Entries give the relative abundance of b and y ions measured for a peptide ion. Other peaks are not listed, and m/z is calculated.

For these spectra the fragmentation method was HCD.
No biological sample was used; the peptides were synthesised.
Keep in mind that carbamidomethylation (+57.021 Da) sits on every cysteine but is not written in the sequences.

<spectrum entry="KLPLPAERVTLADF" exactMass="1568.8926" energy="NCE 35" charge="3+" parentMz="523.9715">
<productMz>166.086 242.186 281.113 339.239 352.150 452.323 502.816 553.340 609.882 645.401 702.914</productMz>
<relInt>999 140 350 20 10 70 10 70 80 50 80</relInt>
<ann>"y1" "b2" "y2" "b3" "y3" "b4" "b9(2+)" "b10(2+)" "b11(2+)" "b12(2+)" "b13(2+)"</ann>
</spectrum>

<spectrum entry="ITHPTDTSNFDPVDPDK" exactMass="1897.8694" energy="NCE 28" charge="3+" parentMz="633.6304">
<productMz>147.113 215.139 335.674 352.198 359.193 383.690 393.187 474.219 484.228 550.298 557.762 573.288 615.275 665.325 670.341 766.373 785.368 853.405 932.436 967.448 1046.479 1114.516 1229.543</productMz>
<relInt>40 20 380 80 350 30 50 100 50 10 50 70 70 60 999 100 310 90 110 300 30 30 90</relInt>
<ann>"y1" "b2" "y6(2+)" "b3" "y3" "b7(2+)" "y7(2+)" "y4" "b9(2+)" "b5" "b10(2+)" "y5" "b11(2+)" "b6" "y6" "b7" "y7" "b8" "y8" "b9" "y9" "b10" "b11"</ann>
</spectrum>

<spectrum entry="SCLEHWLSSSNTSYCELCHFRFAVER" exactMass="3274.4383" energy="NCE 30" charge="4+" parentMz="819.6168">
<productMz>175.119 248.070 361.154 407.171 462.756 463.713 490.197 507.229 531.286 541.922 596.277 611.301 625.287 627.255 651.283 658.970 667.843 696.984 701.806 725.995 732.364 812.380 893.911 926.419 929.424 937.427 987.951 1013.451 1044.973 1088.489 1100.483 1175.521 1301.558</productMz>
<relInt>185 136 25 25 25 25 25 25 86 86 123 160 74 173 25 74 234 37 111 37 333 999 876 321 123 913 395 185 185 99 74 111 37</relInt>
<ann>"y1" "b2" "b3" "b6(2+)" "y7(2+)" "b7(2+)" "b4" "b8(2+)" "y8(2+)" "y12(3+)" "y13(3+)" "y9(2+)" "y14(3+)" "b5" "b11(2+)" "y15(3+)" "y10(2+)" "y16(3+)" "b12(2+)" "y17(3+)" "y11(2+)" "y12(2+)" "y13(2+)" "b7" "y22(3+)" "y14(2+)" "y15(2+)" "b8" "y16(2+)" "y17(2+)" "b9" "y19(2+)" "b11"</ann>
</spectrum>

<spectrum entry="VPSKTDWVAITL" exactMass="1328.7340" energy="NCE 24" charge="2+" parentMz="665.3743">
<productMz>132.102 197.128 233.150 346.234 412.255 417.271 457.243 492.761 516.339 549.303 599.827 615.840 628.330 814.409 913.478 984.515 1097.599 1133.620 1198.647</productMz>
<relInt>40 40 999 100 20 50 30 350 10 370 340 110 20 50 120 280 380 20 10</relInt>
<ann>"y1" "b2" "y2" "y3" "b4" "y4" "b8(2+)" "b9(2+)" "y5" "b10(2+)" "b11(2+)" "y11(2+)" "b6" "b7" "b8" "b9" "b10" "y10" "b11"</ann>
</spectrum>

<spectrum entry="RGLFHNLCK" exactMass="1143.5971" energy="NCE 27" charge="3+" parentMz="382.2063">
<productMz>147.113 214.130 306.174 307.143 327.214 336.168 363.196 409.703 419.738 420.228 474.282 494.755 499.753 534.270 611.341 671.329 725.384 838.468</productMz>
<relInt>110 30 360 330 280 210 869 20 240 250 999 20 50 400 150 80 50 30</relInt>
<ann>"y1" "b2" "b5(2+)" "y2" "b3" "y5(2+)" "b6(2+)" "y6(2+)" "b7(2+)" "y3" "b4" "y8(2+)" "b8(2+)" "y4" "b5" "y5" "b6" "b7"</ann>
</spectrum>

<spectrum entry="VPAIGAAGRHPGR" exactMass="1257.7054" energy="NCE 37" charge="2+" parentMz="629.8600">
<productMz>175.119 197.128 268.166 329.193 439.739 466.252 496.281 580.326 793.468 878.470 930.527 1062.592 1084.601</productMz>
<relInt>959 370 430 320 100 290 100 999 130 240 90 140 140</relInt>
<ann>"y1" "b2" "b3" "y3" "y9(2+)" "y4" "y10(2+)" "y12(2+)" "b9" "y9" "b10" "y11" "b12"</ann>
</spectrum>

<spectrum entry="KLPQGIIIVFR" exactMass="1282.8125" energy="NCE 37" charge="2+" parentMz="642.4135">
<productMz>175.119 242.186 322.187 421.256 473.298 521.824 534.340 578.366 647.424 760.508 817.529 945.588 1042.641 1155.725</productMz>
<relInt>170 60 50 120 10 320 210 20 400 110 999 410 959 100</relInt>
<ann>"y1" "b2" "y2" "y3" "y8(2+)" "y9(2+)" "y4" "y10(2+)" "y5" "y6" "y7" "y8" "y9" "y10"</ann>
</spectrum>

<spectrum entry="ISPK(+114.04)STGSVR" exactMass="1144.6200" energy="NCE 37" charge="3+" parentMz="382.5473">
<productMz>175.119 201.123 274.187 361.219 418.241 473.259 519.289 606.321 848.458</productMz>
<relInt>430 170 130 140 529 210 290 999 350</relInt>
<ann>"y1" "b2" "y2" "y3" "y4" "y8(2+)" "y5" "y6" "y7"</ann>
</spectrum>